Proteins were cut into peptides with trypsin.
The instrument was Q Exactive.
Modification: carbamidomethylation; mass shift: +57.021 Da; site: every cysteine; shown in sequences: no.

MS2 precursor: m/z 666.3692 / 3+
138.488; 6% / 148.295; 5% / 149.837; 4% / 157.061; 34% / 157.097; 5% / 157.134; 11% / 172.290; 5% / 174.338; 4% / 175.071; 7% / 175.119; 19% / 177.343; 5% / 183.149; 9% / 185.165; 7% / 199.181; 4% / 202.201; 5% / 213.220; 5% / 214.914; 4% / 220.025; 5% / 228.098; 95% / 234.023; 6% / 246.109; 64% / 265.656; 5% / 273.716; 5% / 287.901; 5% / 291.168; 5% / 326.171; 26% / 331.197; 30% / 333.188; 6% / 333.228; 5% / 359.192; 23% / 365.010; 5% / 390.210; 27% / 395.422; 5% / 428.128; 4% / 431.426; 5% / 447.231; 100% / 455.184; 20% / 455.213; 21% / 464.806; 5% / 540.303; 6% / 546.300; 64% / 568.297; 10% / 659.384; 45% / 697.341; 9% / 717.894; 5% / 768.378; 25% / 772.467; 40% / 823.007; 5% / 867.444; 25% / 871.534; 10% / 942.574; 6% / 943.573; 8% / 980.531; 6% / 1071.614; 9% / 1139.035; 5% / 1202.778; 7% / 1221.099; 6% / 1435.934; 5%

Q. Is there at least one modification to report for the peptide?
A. No, there is none to report.

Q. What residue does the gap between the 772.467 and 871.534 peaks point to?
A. Delta = 99.067; match: valine (V) (residue mass 99.068).

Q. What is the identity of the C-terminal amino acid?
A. R = arginine.

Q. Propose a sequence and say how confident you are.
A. SSAIPLDEIEAVILVGGGTR (secure)

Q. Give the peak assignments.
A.
| m/z | ion |
|---|---|
| 447.231 | y5 |
| 228.098 | b3-H2O |
| 246.109 | b3 |
| 546.300 | y6 |
| 659.384 | y7 |
| 772.467 | y8 |
| 157.061 | b2-H2O |
| 331.197 | a4 |
| 390.210 | y4 |
| 326.171 | internal PLD |
| 359.192 | b4 |
| 455.213 | internal PLDE |
| 175.119 | y1 |
| 871.534 | y9 |
| 568.297 | internal PLDEI |
| 1071.614 | y11 |
| 697.341 | internal PLDEIE |
| 175.071 | b2 |
| 333.188 | y3 |
| 942.574 | y10 |
| 157.097 | internal VG |